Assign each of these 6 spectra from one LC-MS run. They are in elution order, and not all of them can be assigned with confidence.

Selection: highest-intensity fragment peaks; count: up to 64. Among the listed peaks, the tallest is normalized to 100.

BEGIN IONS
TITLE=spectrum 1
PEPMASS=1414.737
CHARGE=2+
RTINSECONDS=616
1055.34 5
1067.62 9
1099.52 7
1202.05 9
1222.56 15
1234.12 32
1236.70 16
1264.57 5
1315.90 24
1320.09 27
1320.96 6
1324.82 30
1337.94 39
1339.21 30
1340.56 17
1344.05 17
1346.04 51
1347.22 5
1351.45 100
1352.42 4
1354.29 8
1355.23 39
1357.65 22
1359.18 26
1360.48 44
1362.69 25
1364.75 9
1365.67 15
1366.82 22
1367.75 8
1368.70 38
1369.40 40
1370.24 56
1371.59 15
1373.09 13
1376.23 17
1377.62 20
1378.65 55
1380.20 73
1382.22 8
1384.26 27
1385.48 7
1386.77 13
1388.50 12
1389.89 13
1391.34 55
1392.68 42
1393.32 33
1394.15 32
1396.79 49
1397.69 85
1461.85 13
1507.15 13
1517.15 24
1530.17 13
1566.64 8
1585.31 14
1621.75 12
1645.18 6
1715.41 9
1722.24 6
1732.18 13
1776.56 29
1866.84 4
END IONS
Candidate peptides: not identified

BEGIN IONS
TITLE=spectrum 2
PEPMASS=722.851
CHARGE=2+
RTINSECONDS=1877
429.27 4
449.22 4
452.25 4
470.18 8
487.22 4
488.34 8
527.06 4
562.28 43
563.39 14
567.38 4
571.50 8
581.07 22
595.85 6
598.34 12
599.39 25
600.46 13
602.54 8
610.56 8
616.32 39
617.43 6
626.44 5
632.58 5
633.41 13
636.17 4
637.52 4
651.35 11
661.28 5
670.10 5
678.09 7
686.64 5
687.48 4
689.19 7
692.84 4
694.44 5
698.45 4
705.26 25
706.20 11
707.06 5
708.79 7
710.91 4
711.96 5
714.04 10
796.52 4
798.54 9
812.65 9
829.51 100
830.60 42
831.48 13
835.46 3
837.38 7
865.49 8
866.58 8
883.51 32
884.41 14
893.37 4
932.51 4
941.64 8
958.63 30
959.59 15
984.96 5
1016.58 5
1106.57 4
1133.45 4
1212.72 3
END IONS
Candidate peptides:
1. GDSNLEPVAPGSSSK (high)
Calculated monoisotopic mass: 1443.6842 Da
Peak identities: b5-17 (470.18), b5 (487.22), y6 (562.28), y6 13C (563.39), b6-18 (598.34), b6-17 (599.39), b6-17 13C (600.46), b6 (616.32), b6 13C (617.43), y7 (633.41), y14^2 (694.44), parent-18^2 (714.04), y9 (829.51), y9 13C (830.60), b9-18 (865.49), b9 (883.51), b9 13C (884.41), y10 (958.63), y10 13C (959.59), b12-18 (1106.57)

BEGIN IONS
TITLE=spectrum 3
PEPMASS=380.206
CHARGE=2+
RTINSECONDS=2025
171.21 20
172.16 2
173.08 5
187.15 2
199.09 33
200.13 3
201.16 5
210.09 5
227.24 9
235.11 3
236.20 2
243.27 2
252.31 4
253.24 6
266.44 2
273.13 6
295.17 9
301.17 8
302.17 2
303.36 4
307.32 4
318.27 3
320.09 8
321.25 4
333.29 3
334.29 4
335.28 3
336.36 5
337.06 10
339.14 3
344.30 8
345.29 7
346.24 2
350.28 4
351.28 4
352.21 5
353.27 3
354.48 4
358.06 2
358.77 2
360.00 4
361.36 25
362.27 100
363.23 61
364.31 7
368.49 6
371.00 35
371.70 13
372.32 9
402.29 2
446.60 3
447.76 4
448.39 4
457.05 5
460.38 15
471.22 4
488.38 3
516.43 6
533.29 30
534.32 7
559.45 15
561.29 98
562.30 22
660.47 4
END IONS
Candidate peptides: no peptide assigned

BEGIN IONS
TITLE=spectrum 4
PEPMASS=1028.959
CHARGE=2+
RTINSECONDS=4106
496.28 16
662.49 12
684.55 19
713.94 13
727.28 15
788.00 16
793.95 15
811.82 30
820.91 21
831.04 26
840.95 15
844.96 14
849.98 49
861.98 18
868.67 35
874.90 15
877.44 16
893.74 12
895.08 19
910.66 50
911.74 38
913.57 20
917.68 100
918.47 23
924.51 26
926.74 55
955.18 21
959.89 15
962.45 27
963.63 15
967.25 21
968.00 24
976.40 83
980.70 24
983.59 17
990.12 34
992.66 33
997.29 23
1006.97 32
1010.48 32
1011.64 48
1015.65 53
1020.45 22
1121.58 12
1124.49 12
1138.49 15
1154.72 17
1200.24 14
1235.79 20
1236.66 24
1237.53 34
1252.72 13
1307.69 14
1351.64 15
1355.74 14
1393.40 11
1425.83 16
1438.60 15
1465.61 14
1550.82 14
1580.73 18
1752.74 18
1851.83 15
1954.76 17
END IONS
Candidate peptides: no confident match

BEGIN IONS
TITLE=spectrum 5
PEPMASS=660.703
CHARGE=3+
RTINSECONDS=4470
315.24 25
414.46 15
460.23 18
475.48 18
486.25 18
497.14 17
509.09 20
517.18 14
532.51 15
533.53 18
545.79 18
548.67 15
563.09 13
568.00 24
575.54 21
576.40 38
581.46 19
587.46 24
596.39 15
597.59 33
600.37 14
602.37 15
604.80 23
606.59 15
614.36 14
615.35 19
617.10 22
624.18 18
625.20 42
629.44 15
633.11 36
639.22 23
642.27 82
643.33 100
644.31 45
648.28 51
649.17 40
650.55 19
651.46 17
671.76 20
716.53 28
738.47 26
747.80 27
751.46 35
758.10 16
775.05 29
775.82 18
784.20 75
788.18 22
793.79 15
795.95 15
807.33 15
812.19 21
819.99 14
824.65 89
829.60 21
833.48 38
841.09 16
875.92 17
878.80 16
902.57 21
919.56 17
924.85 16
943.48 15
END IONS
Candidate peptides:
1. SPAQILQWQVLSNTVPAK (moderate)
Peak identities: y3 (315.24), y4 (414.46), b10^2 (576.40), y6 (629.44), b11^2 (633.11), y7 (716.53), b7 (738.47), b14^2 (784.20), b15-18^2 (824.65), y8 (829.60), b15^2 (833.48)

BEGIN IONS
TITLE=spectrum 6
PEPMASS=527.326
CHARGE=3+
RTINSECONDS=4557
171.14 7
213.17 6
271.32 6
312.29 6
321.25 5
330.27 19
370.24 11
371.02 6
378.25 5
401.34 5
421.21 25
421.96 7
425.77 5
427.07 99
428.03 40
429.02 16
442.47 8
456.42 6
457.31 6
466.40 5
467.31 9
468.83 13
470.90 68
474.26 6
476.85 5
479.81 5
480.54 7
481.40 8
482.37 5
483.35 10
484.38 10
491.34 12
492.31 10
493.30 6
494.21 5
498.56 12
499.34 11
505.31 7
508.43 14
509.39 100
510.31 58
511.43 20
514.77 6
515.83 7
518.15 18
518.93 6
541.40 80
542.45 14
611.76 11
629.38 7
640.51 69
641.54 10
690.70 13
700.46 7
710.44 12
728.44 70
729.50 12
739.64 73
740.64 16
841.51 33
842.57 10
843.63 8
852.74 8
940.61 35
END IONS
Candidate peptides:
1. LSEELGVIVVPIIAK (very high)
Calculated monoisotopic mass: 1578.9596 Da | Species: Clostridioides difficile
Peak identities: y5^2 (271.32), b3-18 (312.29), b3 (330.27), y7^2 (370.24), b8^2 (421.21), y8^2 (427.07), b9^2 (470.90), y5 (541.40), y5 13C (542.45), b6 (629.38), y6 (640.51), y6 13C (641.54), y13^2 (690.70), b7-18 (710.44), b7 (728.44), b7 13C (729.50), y7 (739.64), y7 13C (740.64), b8 (841.51), b8 13C (842.57), y8 (852.74), b9 (940.61)

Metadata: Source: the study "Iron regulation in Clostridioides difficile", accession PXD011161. Origin (species): Clostridioides difficile 050-P50-2011. Experimental condition: material: cells (cytoplasmic proteome); genotype: wild type; treatment: high iron; dose: 15 µM iron; time: exponential growth phase; medium: Clostridium difficile minimal medium (CDMM). The peptides result from digestion with trypsin. MS/MS on LTQ Orbitrap Elite, fragmentation by CID. MS2 resolution: low (0.5 m/z tolerance).